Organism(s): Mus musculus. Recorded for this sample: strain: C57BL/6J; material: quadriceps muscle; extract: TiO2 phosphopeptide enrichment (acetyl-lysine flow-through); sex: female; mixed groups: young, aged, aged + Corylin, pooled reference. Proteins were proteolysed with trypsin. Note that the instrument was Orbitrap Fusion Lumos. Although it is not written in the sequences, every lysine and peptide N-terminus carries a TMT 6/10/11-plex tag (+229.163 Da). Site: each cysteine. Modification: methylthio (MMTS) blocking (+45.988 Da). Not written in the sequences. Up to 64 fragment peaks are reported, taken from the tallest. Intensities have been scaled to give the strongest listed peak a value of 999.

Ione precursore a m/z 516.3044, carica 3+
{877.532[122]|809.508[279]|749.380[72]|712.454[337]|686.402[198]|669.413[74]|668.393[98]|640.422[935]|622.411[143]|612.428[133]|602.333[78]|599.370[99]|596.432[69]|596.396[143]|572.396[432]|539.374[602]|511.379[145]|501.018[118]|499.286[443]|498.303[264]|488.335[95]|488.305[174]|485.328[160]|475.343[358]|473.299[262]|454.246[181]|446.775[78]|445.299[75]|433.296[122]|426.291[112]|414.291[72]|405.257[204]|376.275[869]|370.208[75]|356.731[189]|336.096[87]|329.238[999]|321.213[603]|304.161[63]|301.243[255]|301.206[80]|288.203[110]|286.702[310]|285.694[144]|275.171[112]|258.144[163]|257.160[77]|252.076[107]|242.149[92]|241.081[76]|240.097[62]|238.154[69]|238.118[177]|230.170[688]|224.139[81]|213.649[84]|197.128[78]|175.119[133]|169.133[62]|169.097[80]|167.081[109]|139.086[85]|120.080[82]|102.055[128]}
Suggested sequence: VPITPAS(+79.97)PVK
Probability correct: 99%
Mods: phosphorylation on S7
Chemical formula: C63[13C]8H122N13[15N]2O20P
Monoisotopic mass: 1545.8937 Da
Cleavages seen: 7 of 9
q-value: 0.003
From protein: Protein Jade-1 (Jade1, Q6ZPI0)
Location: 729-738
Neutral mass: 1545.891 Da
Peak identities: 376.275 (y1+), 475.343 (y2+), 572.396 (y3+), 286.702 (y3++), 454.246 (y6++), 329.238 (b1+), 426.291 (b2+), 539.374 (b3+), 640.422 (b4+), 321.213 (y4-H3PO4++), 712.454 (y5-H3PO4+), 356.731 (y5-H3PO4++), 809.508 (y6-H3PO4+), 405.257 (y6-H3PO4++), 622.411 (b4-H2O+), 877.532 (b7-H3PO4+), 301.243 (a1+), 511.379 (a3+), 612.428 (a4+), 169.097 (int. PA), 169.133 (int. PV-CO), 197.128 (int. PV), 336.096 (int. PAS(+79.97)), 230.170 (tag ion)